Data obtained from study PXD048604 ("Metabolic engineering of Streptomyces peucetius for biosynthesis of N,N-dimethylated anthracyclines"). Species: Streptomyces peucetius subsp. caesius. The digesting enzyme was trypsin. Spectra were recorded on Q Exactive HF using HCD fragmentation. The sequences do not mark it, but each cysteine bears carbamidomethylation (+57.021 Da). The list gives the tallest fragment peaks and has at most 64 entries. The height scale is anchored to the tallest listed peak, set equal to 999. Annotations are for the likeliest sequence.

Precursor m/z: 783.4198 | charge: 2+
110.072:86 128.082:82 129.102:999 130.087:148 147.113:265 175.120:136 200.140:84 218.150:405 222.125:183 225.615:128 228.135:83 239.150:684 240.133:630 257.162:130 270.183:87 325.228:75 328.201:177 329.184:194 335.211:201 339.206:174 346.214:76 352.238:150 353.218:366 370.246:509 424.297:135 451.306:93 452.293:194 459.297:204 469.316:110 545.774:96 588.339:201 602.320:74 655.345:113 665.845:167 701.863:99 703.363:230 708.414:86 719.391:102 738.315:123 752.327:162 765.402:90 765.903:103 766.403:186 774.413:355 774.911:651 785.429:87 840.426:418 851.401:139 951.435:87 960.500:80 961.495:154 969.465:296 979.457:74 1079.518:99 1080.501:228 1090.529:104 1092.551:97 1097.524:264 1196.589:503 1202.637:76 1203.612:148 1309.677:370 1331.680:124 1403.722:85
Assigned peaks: y1 (147.113); y2 (218.150); y3 (346.214); y4 (459.297); y5 (588.339); y6 (703.363); y7 (840.426); y8 (969.465); y9 (1097.524); y10 (1196.589); y11 (1309.677); y11²⁺ (655.345); y12²⁺ (719.391); b2 (257.162); b3 (370.246); b4 (469.316); y1-H2O (129.102); y1-NH3 (130.087); y2-H2O (200.140); y3-H2O (328.201); y3-NH3 (329.184); y9-H2O (1079.518); y9-NH3 (1080.501); b2-H2O (239.150); b2-NH3 (240.133); b3-H2O (352.238); b3-NH3 (353.218); b4-H2O (451.306); b4-NH3 (452.293); b6-H2O (708.414); b8-H2O (960.500); b9-NH3 (1090.529); b10-NH3 (1203.612); b11-NH3 (1331.680); b11-H2O²⁺ (665.845); b12-NH3²⁺ (701.863); parent-H2O²⁺ (774.413); parent-NH3²⁺ (774.911); int(VQ) (228.135); imm. H (110.072)
Assignment: QKIVQEHDELQAK [secure, 99%]
Modifications: none | Monoisotopic mass: 1564.8209 Da | Mass error: +2.6 ppm | Share of listed intensity explained: 78% | Protein match: DNA gyrase subunit A (gyrA, A0ABY6I8N7) | Order not fixed by the main ion series: none